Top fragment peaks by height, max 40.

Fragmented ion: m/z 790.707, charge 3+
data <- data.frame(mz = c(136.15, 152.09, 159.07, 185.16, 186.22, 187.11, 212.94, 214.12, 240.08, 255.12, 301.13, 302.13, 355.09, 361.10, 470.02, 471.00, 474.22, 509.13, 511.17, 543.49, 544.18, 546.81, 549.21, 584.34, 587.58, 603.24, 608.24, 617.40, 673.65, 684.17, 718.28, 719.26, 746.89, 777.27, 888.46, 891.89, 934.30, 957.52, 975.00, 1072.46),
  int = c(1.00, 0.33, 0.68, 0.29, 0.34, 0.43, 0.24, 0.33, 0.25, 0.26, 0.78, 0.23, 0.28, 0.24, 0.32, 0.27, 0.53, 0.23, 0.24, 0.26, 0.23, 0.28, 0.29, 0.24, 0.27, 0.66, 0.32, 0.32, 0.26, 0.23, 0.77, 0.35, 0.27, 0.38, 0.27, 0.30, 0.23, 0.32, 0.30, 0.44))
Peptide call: unidentified
Precursor neutral mass: 2369.099 Da

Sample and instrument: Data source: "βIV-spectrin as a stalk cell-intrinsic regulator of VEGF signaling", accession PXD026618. Sample from Mus musculus. Sample details: material: endothelial cells; extract: phosphopeptide enrichment, TiO2. Acquisition instrument: Orbitrap Fusion Lumos. Fragment masses are of low resolution, good to about 0.5 m/z.